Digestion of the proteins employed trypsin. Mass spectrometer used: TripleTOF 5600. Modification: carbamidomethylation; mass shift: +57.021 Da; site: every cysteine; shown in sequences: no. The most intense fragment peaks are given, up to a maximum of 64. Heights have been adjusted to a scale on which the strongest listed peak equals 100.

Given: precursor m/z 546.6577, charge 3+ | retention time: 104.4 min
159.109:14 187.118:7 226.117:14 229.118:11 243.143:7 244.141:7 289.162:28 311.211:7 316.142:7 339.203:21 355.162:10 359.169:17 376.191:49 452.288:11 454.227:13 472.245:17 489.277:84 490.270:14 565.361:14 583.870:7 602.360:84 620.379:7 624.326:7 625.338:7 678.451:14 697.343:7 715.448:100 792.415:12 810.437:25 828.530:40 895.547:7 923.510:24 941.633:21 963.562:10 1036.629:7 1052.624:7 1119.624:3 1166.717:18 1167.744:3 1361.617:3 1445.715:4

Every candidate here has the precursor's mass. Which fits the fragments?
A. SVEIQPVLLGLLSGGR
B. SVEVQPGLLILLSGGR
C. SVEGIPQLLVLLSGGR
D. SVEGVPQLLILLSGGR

Result: D, SVEGVPQLLILLSGGR. For the b and y ions, the match counts are 4 for A, 10 for B, 4 for C and 13 for D.

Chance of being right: 99%
Assignments: 226.117 is internal PQ; 229.118 is internal VE; 289.162 is y3; 339.203 is internal PQL; 355.162 is b4-H2O; 359.169 is y4-NH3; 376.191 is y4; 452.288 is internal PQLL; 454.227 is b5-H2O; 472.245 is b5; 489.277 is y5; 583.870 is y11^2+; 602.360 is y6; 678.451 is internal PQLLIL; 697.343 is b7; 715.448 is y7; 792.415 is b8-H2O; 810.437 is b8; 828.530 is y8; 923.510 is b9; 941.633 is y9; 1166.717 is y11